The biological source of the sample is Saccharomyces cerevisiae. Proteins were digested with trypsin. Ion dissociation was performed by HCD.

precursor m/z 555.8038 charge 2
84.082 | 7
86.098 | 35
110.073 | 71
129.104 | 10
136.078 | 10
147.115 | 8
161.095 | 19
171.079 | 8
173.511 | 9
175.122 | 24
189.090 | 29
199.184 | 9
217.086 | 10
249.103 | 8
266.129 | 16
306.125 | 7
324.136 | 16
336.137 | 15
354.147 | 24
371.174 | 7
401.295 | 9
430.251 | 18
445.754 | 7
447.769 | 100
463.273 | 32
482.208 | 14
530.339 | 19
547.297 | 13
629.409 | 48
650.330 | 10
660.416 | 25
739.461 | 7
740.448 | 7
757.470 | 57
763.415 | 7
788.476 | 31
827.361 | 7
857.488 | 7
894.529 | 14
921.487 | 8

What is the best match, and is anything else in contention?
{"SEHQVELIR": "99%"}

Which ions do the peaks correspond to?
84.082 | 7 n/a
86.098 | 35 Imm-L/I
110.073 | 71 Imm-H
129.104 | 10 n/a
136.078 | 10 n/a
147.115 | 8 n/a
161.095 | 19 n/a
171.079 | 8 n/a
173.511 | 9 n/a
175.122 | 24 y1
189.090 | 29 a2
199.184 | 9 n/a
217.086 | 10 b2
249.103 | 8 n/a
266.129 | 16 int(HQ)
306.125 | 7 n/a
324.136 | 16 n/a
336.137 | 15 b3-H2O
354.147 | 24 b3
371.174 | 7 n/a
401.295 | 9 y3
430.251 | 18 n/a
445.754 | 7 n/a
447.769 | 100 y7²⁺
463.273 | 32 n/a
482.208 | 14 b4
530.339 | 19 y4
547.297 | 13 prec-NH3²⁺
629.409 | 48 y5
650.330 | 10 n/a
660.416 | 25 n/a
739.461 | 7 y6-H2O
740.448 | 7 y6-NH3
757.470 | 57 y6
763.415 | 7 n/a
788.476 | 31 n/a
827.361 | 7 n/a
857.488 | 7 n/a
894.529 | 14 y7
921.487 | 8 n/a